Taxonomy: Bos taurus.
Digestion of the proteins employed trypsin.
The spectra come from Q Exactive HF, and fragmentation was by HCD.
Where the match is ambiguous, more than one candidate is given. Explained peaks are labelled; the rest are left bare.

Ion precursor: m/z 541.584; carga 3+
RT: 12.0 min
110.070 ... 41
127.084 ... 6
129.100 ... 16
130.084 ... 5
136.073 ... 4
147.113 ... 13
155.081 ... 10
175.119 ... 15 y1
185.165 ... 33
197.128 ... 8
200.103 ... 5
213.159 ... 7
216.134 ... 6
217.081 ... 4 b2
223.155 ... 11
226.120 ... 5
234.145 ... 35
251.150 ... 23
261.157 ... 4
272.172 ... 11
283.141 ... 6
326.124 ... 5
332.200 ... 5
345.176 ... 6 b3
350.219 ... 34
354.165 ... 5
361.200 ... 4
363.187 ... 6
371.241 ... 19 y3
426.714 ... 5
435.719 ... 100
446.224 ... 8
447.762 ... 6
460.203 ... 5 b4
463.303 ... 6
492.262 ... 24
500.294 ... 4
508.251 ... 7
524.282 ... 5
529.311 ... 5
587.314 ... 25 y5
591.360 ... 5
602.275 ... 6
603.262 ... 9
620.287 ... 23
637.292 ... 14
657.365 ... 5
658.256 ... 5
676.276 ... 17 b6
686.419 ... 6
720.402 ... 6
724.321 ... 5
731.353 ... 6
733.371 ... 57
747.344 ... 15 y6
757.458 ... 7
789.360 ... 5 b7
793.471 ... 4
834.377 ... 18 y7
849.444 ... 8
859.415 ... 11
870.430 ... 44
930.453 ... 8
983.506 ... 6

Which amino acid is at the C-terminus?
R, arginine.

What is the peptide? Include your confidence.
TDKDSEISC[Carbamidomethyl]SEPVR - 99%

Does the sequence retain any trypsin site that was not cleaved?
1 missed: after K3.